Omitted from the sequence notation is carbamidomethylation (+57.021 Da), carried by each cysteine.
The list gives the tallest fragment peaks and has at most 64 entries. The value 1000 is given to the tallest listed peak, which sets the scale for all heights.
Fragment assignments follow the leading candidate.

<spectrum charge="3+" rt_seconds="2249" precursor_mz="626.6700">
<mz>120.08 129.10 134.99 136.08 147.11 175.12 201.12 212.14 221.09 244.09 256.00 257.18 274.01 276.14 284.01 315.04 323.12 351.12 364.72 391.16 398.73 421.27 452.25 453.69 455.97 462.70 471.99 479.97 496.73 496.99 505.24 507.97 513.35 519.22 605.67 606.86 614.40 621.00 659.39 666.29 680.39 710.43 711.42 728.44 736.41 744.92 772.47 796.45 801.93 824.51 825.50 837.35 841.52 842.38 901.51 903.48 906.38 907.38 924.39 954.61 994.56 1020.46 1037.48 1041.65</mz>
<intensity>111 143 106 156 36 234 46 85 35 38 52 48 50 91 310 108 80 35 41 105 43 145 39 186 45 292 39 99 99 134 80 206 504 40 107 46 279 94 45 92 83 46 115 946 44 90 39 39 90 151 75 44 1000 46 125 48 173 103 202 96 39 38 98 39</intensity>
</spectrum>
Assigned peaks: {"y1 +R": 175.12, "y4 +PLK": 513.35, "y4^2": 257.18, "y5 +T": 614.40, "y6 +N": 728.44, "y6^2": 364.72, "y7 +I": 841.52, "y7^2": 421.27, "y8 +I": 954.61, "y9 +S": 1041.65, "y11^2 +GN": 606.86, "y12^2 +F": 680.39, "y14^2 +DQ": 801.93, "b2 +M[Oxidation]K": 276.14, "b3 +D": 391.16, "b4 +Q": 519.22, "b5 +F": 666.29, "b7 +GN": 837.35, "b8 +S": 924.39, "b8^2": 462.70, "b9 +I": 1037.48, "y6-H2O": 710.43, "y6-NH3": 711.42, "y7-NH3": 824.51, "b2-CH4SO": 212.14, "b8-H2O": 906.38, "b8-H2O^2": 453.69, "b9-NH3": 1020.46, "precursor-NH3^3": 621.00, "internal SI": 201.12, "internal DQ": 244.09, "imm. F": 120.08}
Peptide call: M[Oxidation]KDQFGNSIINTPLKR
Estimated probability: 98%
Chemical formula: C81H136N24O25S; Theoretical neutral mass: 1876.9829 Da; Precursor error: +2.8 ppm; Organism: Homo sapiens

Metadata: Organism(s): Homo sapiens. Protease used: trypsin. The data were collected using HCD fragmentation.